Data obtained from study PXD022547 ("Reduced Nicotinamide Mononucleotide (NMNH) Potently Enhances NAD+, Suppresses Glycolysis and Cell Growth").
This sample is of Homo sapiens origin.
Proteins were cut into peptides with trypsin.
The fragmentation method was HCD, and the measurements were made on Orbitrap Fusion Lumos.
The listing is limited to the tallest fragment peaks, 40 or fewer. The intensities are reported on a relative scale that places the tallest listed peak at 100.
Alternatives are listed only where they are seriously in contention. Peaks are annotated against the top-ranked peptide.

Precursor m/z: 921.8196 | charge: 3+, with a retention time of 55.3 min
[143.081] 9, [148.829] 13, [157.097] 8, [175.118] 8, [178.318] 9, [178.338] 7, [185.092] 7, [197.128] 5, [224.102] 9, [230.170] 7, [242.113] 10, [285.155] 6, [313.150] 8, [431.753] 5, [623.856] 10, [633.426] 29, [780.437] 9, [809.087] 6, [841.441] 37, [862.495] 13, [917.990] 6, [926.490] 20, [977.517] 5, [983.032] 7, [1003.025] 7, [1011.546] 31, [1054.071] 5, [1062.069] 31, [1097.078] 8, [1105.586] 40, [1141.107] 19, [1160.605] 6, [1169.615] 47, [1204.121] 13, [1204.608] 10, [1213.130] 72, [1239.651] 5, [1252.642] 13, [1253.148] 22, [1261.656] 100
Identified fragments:
- 175.118: y1
- 633.426: y3
- 862.495: y5
- 431.753: y5^2+
- 977.517: y6
- 623.856: y8^2+
- 780.437: y11^2+
- 926.490: y13^2+
- 983.032: y14^2+
- 1011.546: y15^2+
- 1062.069: y16^2+
- 1105.586: y17^2+
- 1141.107: y18^2+
- 1169.615: y19^2+
- 1213.130: y20^2+
- 1261.656: y21^2+
- 841.441: y21^3+
- 143.081: b2
- 917.990: y13-NH3^2+
- 1003.025: y15-NH3^2+
- 1097.078: y17-NH3^2+
- 1160.605: y19-H2O^2+
- 1204.121: y20-H2O^2+
- 1252.642: y21-H2O^2+
- 1253.148: y21-NH3^2+
- 157.097: internal PS-CO
- 185.092: internal PS
- 197.128: internal VP
- 224.102: internal PSG-H2O
- 242.113: internal PSG
- 313.150: internal PSGA
- 230.170: intact tag
Peptide: AAVPSGASTGIYEALELRDNDK[TMT6plex]TR (prob. 0.99)
Modified residues: a TMT 6/10/11-plex tag on K22; Calculated monoisotopic mass: 2762.4402 Da; Error: -1.2 ppm; Cleavages seen: 16 of 23; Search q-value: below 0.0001; Protein's organism: Homo sapiens